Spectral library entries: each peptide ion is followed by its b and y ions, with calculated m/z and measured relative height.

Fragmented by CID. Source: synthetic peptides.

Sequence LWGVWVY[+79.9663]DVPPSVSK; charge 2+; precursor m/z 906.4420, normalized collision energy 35
300.171/3 b2
357.192/5 b3
420.245/1 y4
456.261/7 b4
517.298/4 y5
585.776/1 y10++
614.351/100 y6
642.340/9 b5
678.815/6 y11++
713.419/13 y7
728.350/2 y12++
741.408/10 b6
756.860/3 y13++
828.446/5 y8
849.900/7 y14++
984.438/3 b7
1071.476/21 y9
1099.465/10 b8
1170.544/28 y10
1198.533/55 b9
1295.586/2 b10
1356.624/52 y11
1455.692/2 y12
1512.713/8 y13
1578.739/3 b13
1665.771/1 b14

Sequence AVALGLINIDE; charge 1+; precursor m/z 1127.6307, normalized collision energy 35
355.234/1 b4
412.255/2 b5
490.214/1 y4
525.340/20 b6
603.298/4 y5
638.424/29 b7
716.383/2 y6
752.466/38 b8
773.404/8 y7
865.551/100 b9
886.488/18 y8
957.525/16 y9
980.578/22 b10

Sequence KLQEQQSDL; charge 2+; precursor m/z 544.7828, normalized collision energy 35
242.186/5 b2
247.129/17 y2
334.161/20 y3
370.245/31 b3
378.206/8 b6++
421.722/3 b7++
462.219/29 y4
479.235/100 b8++
499.287/24 b4
590.278/15 y5
627.346/28 b5
719.321/19 y6
755.405/47 b6
842.437/35 b7
847.379/7 y7
957.464/36 b8

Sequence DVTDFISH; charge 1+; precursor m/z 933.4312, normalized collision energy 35
316.150/4 b3
356.193/24 y3
431.177/24 b4
503.261/39 y4
578.246/100 b5
618.288/28 y5
691.330/84 b6
719.336/35 y6
778.362/52 b7
818.404/49 y7

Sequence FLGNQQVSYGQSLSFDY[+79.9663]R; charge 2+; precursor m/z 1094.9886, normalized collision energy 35
418.149/17 y2
432.224/2 b4
533.176/11 y3
560.283/5 b5
576.740/2 y9++
658.271/2 y10++
680.244/11 y4
688.341/7 b6
701.787/4 y11++
751.322/3 y12++
767.276/53 y5
787.410/20 b7
815.351/1 y13++
874.442/5 b8
879.380/6 y14++
880.360/14 y6
936.402/4 y15++
964.912/29 y16++
967.392/42 y7
1021.454/20 y17++
1037.505/20 b9
1152.472/75 y9
1222.585/9 b11
1309.617/7 b12
1315.535/33 y10
1402.568/100 y11
1422.701/10 b13
1501.636/25 y12
1509.733/5 b14
1629.694/1 y13
1656.802/4 b15
1771.829/11 b16

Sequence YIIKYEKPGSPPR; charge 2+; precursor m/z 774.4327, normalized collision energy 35
277.155/13 b2
369.224/9 y3
369.716/3 y7++
390.239/11 b3
405.723/2 b6++
456.257/3 y4
469.771/1 b7++
513.278/3 y5
515.769/8 y9++
518.334/11 b4
546.808/1 b9++
579.817/34 y10++
610.331/100 y6
636.359/26 y11++
681.397/18 b5
692.901/4 y12++
738.426/40 y7
810.440/24 b6
867.468/38 y8
938.535/14 b7
1030.532/76 y9
1035.587/1 b8
1092.609/1 b9
1158.627/16 y10
1179.641/11 b10
1271.711/7 y11

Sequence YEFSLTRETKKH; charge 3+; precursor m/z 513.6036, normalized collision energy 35
156.077/7 y1
257.161/1 y4++
293.113/21 b2
399.733/2 y6++
412.267/1 y3
440.182/3 b3
449.227/3 b7++
450.257/4 y7++
506.799/5 y8++
527.214/2 b4
550.315/14 y9++
623.849/100 y10++
628.320/2 b10++
640.298/2 b5
642.357/3 y5
688.370/16 y11++
692.367/48 b11++

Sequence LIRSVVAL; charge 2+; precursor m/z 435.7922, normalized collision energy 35
132.102/18 y1
203.139/53 y2
227.175/5 b2
302.207/8 y3
322.708/1 y6++
334.726/3 b6++
370.245/65 b7++
379.250/8 y7++
383.277/7 b3
470.309/1 b4
488.308/3 y5
569.377/19 b5
644.409/18 y6
668.445/100 b6
739.482/91 b7
757.493/2 y7

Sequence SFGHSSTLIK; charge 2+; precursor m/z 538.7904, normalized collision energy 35
235.108/9 b2
260.197/17 y2
373.281/9 y3
393.229/35 y7++
421.740/100 y8++
429.188/35 b4
465.738/4 b9++
474.329/9 y4
495.274/26 y9++
516.220/22 b5
561.361/13 y5
603.252/4 b6
648.393/52 y6
785.452/13 y7
817.384/26 b8
842.473/57 y8
930.468/35 b9

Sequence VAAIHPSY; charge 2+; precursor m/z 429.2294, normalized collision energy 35
171.113/31 b2
182.081/6 y1
242.150/6 b3
338.692/6 b7++
344.177/3 y6++
355.234/3 b4
366.166/11 y3
379.695/1 y7++
492.293/10 b5
503.225/6 y4
616.309/13 y5
676.378/7 b7
687.346/100 y6
758.383/18 y7

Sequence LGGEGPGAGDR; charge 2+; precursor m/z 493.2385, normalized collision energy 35
171.113/6 b2
175.119/5 y1
228.134/8 b3
286.643/4 y6++
290.146/3 y2
315.154/11 y7++
347.167/29 y3
357.177/31 b4
379.675/2 y8++
408.186/32 y9++
414.198/12 b5
418.204/7 y4
436.696/22 y10++
475.226/11 y5
568.273/2 b7
572.279/68 y6
629.300/100 y7
639.310/11 b8
696.331/1 b9
758.343/8 y8
811.358/7 b10
815.364/18 y9
872.386/16 y10

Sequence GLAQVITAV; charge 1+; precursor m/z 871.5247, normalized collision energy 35
469.277/5 b5
502.324/1 y5
582.361/17 b6
683.409/26 b7
701.419/7 y7
754.446/100 b8

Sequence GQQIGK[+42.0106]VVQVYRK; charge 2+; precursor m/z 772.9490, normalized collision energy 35
303.214/11 y2
314.146/19 b3
327.682/2 b6++
427.230/11 b4
446.274/1 y7++
466.277/32 y3
484.251/3 b5
531.327/1 y8++
540.314/5 b10++
559.838/8 y9++
565.346/35 y4
616.380/21 y10++
621.846/1 b11++
654.357/14 b6
680.409/42 y11++
693.404/57 y5
699.896/4 b12++
744.438/3 y12++
753.425/16 b7
792.473/58 y6
852.494/15 b8
891.541/49 y7
980.552/8 b9
1061.647/21 y8
1079.621/16 b10
1118.668/100 y9
1231.752/27 y10
1242.684/7 b11
1359.811/7 y11
1398.785/4 b12